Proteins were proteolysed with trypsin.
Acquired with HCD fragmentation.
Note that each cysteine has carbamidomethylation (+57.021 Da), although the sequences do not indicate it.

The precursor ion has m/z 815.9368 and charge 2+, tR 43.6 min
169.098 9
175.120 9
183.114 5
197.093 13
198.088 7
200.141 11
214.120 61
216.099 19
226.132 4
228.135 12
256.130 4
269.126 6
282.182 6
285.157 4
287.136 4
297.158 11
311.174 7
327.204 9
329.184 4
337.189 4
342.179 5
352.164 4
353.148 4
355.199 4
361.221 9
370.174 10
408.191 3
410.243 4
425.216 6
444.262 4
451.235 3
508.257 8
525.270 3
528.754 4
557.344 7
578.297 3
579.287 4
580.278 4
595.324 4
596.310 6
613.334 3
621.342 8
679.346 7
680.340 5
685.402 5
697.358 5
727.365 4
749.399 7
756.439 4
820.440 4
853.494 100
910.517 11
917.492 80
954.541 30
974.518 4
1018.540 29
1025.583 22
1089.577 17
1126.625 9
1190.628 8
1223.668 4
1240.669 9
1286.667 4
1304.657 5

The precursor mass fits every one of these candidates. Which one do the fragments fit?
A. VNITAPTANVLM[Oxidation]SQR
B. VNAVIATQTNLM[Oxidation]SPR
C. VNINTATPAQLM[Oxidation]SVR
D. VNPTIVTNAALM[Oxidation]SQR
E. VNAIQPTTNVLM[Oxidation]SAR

Final answer: C, VNINTATPAQLM[Oxidation]SVR. Count the b and y ions that match: 5 for A, 3 for B, 13 for C, 4 for D and 3 for E.

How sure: 99%
Fragment ions: 853.494 [y8-CH4SO] | 917.492 [y8] | 214.120 [b2] | 954.541 [y9-CH4SO] | 1018.540 [y9] | 1025.583 [y10-CH4SO] | 216.099 [internal NT] | 1089.577 [y10] | 197.093 [b2-NH3] | 228.135 [internal NI] | 200.141 [internal NI-CO] | 297.158 [internal PAQ] | 1126.625 [y11-CH4SO] | 175.120 [y1] | 1240.669 [y12-CH4SO] | 327.204 [b3] | 169.098 [internal PA] | 361.221 [y3] | 1190.628 [y11] | 621.342 [y5] | 508.257 [y4] | 557.344 [y5-CH4SO] | 749.399 [y6] | 311.174 [internal INT-H2O] | 198.088 [internal NT-H2O] | 269.126 [internal NTA-H2O] | 596.310 [b6-NH3] | 342.179 [internal NIN] | 685.402 [y6-CH4SO] | 697.358 [b7-NH3] | 444.262 [y4-CH4SO] | 820.440 [y7] | 410.243 [internal PAQL] | 329.184 [internal INT] | 756.439 [y7-CH4SO] | 595.324 [b6-H2O] | 1286.667 [y12-H2O] | 287.136 [internal NTA] | 525.270 [b5-NH3] | 613.334 [b6]